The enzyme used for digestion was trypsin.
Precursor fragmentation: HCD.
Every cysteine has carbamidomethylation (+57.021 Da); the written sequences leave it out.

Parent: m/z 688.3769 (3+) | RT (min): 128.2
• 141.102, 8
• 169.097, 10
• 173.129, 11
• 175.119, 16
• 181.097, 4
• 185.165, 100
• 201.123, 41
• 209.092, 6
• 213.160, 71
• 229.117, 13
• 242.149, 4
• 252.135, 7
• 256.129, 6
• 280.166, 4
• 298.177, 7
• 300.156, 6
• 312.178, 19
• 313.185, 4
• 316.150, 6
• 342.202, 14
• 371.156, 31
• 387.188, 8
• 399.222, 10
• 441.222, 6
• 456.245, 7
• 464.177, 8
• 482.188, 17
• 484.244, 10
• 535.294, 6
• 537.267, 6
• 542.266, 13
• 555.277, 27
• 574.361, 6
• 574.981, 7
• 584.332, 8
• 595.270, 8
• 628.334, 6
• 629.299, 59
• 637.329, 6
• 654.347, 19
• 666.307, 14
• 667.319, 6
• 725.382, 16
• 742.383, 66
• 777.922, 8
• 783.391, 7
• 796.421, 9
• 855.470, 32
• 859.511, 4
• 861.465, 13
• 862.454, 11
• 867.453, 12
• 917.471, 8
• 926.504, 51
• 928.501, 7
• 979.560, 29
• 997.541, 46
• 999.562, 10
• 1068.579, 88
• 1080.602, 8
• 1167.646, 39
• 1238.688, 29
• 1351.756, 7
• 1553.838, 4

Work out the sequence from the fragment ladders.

A precursor at m/z 688.3769 with charge 3+ means a neutral mass of 2062.109 Da.

Take water plus a proton (19.018) as the start and read the y series from the C-terminus:
y1 175.119: +156.101 = R
y2 312.178: +137.059 = H
y3 441.222: +129.044 = E
y4 542.266: +101.044 = T
y5 629.299: +87.033 = S
y6 742.383: +113.084 = L/I
y7 855.470: +113.087 = L/I
y8 926.504: +71.034 = A
y9 997.541: +71.037 = A
y10 1068.579: +71.038 = A
y11 1167.646: +99.067 = V
y12 1238.688: +71.042 = A
y13 1351.756: +113.068 = L/I
Gap from the last y ion to MH+: 711.36 = a gap of unknown composition

Stepping through the b ions from the N-terminus, beginning from a proton (1.007):
b2 213.160: +212.153 = a gap consistent with L/I + V
b3 342.202: +129.042 = E

Joining the ladders at b 342.202 and y 1351.756: 370.17 = a gap of unknown composition

What the steps support is [gap 212.153]E[gap 370.17]LAVAAALLSTEHR; they leave the rest open. L is written for L/I.

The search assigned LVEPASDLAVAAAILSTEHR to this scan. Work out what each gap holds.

- LV: calculated 212.152, observed 212.153
- PASD: calculated 370.149, observed 370.17
Whole peptide: calculated 2062.106 Da, measured 2062.109.

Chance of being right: 99%
Fragment matches: [(175.12, "y1"), (312.18, "y2"), (441.22, "y3"), (542.27, "y4"), (629.30, "y5"), (742.38, "y6"), (855.47, "y7"), (926.50, "y8"), (997.54, "y9"), (1068.58, "y10"), (1167.65, "y11"), (584.33, "y11++"), (1238.69, "y12"), (1351.76, "y13"), (1553.84, "y15"), (861.47, "y17++"), (213.16, "b2"), (342.20, "b3"), (725.38, "y14-NH3++"), (917.47, "y18-NH3++"), (185.17, "a2"), (141.10, "int PA-CO"), (169.10, "int PA"), (173.13, "int LS-CO"), (201.12, "int LS"), (229.12, "int VE"), (242.15, "int AVA"), (256.13, "int PAS"), (300.16, "int DLA"), (313.19, "int AVAA"), (316.15, "int SDL"), (371.16, "int PASD"), (387.19, "int ASDL"), (399.22, "int DLAV"), (555.28, "int PASDLA")]